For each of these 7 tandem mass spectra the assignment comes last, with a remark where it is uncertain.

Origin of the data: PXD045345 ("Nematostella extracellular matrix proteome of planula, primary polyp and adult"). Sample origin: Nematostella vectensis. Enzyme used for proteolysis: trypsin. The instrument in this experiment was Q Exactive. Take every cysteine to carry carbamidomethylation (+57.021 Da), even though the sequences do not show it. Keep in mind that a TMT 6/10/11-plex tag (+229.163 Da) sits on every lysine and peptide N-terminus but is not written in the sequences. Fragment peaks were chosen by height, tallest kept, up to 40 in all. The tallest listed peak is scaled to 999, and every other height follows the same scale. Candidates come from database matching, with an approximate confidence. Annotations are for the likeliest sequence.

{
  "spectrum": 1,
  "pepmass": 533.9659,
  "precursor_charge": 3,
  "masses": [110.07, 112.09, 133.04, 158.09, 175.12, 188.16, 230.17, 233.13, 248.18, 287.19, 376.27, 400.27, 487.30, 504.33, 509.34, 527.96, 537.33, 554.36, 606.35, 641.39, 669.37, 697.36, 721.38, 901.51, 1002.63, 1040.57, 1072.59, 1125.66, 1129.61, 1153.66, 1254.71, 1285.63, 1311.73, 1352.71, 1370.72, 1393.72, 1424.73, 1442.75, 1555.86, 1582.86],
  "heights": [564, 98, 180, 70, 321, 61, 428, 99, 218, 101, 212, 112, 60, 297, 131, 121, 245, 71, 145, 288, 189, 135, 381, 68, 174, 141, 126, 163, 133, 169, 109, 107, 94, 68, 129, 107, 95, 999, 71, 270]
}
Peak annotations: 376.27 is y_1, 504.33 is y_2, 641.39 is y_3, 901.51 is y_5, 400.27 is b_2, 537.33 is b_3, 697.36 is b_4, 487.30 is y_2-17, 509.34 is a_3, 669.37 is a_4, 110.07 is imm. H, 133.04 is imm. C(cam), 230.17 is whole tag
Interpretation: IGHCPYHQK at M+2
Probability correct: 90%
Residues whose order the peaks leave open: I1-G2, P5-Y6

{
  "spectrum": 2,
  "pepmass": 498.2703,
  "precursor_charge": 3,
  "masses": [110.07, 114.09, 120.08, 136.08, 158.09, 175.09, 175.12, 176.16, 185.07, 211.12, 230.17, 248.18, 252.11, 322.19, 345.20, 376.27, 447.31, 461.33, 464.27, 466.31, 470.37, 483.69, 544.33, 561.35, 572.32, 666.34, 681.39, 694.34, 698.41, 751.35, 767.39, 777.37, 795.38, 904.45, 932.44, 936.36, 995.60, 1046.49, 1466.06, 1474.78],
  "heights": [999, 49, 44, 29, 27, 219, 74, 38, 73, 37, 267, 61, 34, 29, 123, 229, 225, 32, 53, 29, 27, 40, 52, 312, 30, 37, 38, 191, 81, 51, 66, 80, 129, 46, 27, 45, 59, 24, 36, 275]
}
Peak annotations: 376.27 is y_1, 447.31 is y_2, 561.35 is y_3, 698.41 is y_4, 345.20 is b_1, 694.34 is b_3, 795.38 is b_4, 932.44 is b_5, 1046.49 is b_6, 544.33 is y_3-17, 681.39 is y_4-17, 777.37 is b_4-18, 464.27 is a_2, 666.34 is a_3, 767.39 is a_4, 904.45 is a_5, 252.11 is internal-HN, 110.07 is imm. H, 120.08 is imm. F, 230.17 is whole tag
Interpretation: DFW[Oxidation]THNAK
Probability correct: 75%

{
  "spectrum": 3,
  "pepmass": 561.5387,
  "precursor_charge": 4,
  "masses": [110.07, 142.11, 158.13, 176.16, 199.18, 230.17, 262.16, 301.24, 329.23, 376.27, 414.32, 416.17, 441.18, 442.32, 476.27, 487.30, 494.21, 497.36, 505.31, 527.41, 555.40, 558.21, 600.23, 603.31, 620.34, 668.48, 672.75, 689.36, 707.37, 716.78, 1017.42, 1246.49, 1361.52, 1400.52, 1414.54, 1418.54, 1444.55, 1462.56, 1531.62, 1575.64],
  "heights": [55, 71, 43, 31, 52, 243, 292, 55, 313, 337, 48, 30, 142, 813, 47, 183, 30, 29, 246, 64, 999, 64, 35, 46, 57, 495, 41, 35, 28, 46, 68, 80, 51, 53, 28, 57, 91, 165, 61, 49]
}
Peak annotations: 376.27 is y_1, 505.31 is y_2, 620.34 is y_3, 707.37 is y_4, 1246.49 is y_9, 1361.52 is y_10, 1462.56 is y_11, 1575.64 is y_12, 329.23 is b_1, 442.32 is b_2, 555.40 is b_3, 668.48 is b_4, 487.30 is y_2-18, 603.31 is y_3-17, 689.36 is y_4-18, 558.21 is y_8-17^2+, 672.75 is y_10-17^2+, 1444.55 is y_11-18, 301.24 is a_1, 414.32 is a_2, 527.41 is a_3, 230.17 is whole tag
Interpretation: VLILITDNDANSSDEK + a calcium ion in place of two protons (+37.947 Da) (site open)
Probability correct: 90%

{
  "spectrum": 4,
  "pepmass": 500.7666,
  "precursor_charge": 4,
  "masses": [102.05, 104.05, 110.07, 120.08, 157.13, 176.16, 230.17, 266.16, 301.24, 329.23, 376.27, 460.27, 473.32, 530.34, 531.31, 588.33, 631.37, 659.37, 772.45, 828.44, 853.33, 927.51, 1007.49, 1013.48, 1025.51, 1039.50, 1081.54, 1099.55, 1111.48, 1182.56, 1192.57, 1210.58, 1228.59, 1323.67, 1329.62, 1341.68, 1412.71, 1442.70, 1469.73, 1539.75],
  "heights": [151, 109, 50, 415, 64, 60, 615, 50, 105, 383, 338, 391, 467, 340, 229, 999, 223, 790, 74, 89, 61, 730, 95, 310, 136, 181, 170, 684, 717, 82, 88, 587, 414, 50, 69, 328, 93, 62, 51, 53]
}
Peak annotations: none
Interpretation: no reliable match

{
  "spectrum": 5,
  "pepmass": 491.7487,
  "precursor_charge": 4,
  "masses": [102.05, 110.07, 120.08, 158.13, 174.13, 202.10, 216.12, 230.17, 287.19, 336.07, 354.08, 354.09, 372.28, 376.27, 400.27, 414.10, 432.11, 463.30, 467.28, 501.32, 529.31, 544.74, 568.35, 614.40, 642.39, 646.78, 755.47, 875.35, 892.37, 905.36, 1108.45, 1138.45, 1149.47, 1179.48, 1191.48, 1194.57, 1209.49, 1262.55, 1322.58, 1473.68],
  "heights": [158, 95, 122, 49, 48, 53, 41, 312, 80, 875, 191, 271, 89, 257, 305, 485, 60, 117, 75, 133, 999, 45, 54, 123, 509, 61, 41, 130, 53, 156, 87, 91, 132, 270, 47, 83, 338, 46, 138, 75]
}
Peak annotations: 376.27 is y_1, 463.30 is y_2, 1138.45 is y_7, 1209.49 is y_8, 1322.58 is y_9, 287.19 is b_1, 400.27 is b_2, 529.31 is b_3, 642.39 is b_4, 755.47 is b_5, 1194.57 is b_9, 1191.48 is y_8-18, 372.28 is a_2, 501.32 is a_3, 614.40 is a_4, 102.05 is imm. E, 120.08 is imm. F, 230.17 is whole tag
Interpretation: GLELIASENFCSK with a calcium ion in place of two protons (+37.947 Da); the site is not settled
Probability correct: 90%

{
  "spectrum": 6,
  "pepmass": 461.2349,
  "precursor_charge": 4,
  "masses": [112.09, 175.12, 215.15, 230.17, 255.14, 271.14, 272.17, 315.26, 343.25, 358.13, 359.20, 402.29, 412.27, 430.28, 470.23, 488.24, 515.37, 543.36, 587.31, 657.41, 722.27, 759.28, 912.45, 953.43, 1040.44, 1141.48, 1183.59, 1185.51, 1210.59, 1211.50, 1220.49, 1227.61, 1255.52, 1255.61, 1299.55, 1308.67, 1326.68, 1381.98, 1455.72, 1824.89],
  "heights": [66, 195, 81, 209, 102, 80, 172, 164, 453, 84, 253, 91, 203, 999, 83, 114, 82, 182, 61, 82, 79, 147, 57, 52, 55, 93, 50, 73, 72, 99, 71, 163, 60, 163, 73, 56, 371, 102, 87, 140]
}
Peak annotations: none
Interpretation: not identified

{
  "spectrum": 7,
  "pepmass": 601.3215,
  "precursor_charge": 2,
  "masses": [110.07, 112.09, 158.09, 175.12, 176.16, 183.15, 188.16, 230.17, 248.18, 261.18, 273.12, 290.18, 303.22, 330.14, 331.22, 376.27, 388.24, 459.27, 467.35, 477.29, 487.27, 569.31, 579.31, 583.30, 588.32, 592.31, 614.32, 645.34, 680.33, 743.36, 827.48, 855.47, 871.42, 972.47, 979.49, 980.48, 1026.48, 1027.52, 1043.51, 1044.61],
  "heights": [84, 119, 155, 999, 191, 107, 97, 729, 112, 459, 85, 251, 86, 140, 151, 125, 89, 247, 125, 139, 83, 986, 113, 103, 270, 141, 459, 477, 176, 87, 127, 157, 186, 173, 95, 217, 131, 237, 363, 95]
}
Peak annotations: 175.12 is y_1, 614.32 is y_6, 743.36 is y_7, 871.42 is y_9, 331.22 is b_1, 388.24 is b_2, 459.27 is b_3, 588.32 is b_4, 645.34 is b_5, 855.47 is b_7, 1027.52 is b_9, 158.09 is y_1-17, 273.12 is y_2-17, 330.14 is y_3-17, 303.22 is a_1, 827.48 is a_7, 592.31 is prec-18^2+, 112.09 is imm. R-17, 230.17 is whole tag
Interpretation: TGAQ[Deamidated]GPIGDR
Probability correct: 99%
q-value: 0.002; Residues whose order the peaks leave open: P6-I7, G8-D9